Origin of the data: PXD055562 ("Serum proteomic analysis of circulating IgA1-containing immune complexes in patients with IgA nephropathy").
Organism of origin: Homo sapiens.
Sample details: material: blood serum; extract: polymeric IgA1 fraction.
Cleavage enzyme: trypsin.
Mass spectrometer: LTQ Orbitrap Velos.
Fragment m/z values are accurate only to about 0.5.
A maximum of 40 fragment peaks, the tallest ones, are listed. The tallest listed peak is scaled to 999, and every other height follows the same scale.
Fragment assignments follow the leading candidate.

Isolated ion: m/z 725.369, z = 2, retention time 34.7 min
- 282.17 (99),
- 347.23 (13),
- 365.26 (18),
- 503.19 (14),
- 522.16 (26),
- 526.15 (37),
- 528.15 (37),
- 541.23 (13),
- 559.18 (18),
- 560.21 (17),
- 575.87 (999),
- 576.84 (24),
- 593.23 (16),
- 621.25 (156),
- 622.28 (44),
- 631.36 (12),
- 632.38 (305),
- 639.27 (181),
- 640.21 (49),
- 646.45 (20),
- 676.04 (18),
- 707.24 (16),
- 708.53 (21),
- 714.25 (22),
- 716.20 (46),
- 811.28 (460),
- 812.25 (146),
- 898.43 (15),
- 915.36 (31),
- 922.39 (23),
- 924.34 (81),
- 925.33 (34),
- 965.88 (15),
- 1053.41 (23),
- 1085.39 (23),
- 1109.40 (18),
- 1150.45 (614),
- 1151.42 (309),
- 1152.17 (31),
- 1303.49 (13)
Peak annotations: 528.15: y4, 714.25: y6, 811.28: y7, 924.34: y8, 1053.41: y9, 1150.45: y10, 575.87: y10^2+, 632.38: y11^2+, 526.15: b5, 639.27: b6, 922.39: b9, 1085.39: b10, 1303.49: b12, 282.17: b3-18, 621.25: b6-18, 716.20: prec-18^2+, 812.25: y7 13C, 925.33: y8 13C, 1151.42: y10 13C
Hits:
#1 VSLPELPGEYSMK	very high
Modifications: none; Molecular formula: C65H104N14O21S; Monoisotopic mass: 1448.7221 Da; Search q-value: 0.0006; Source protein: Alpha-2-macroglobulin (A2M, P01023); Species: Homo sapiens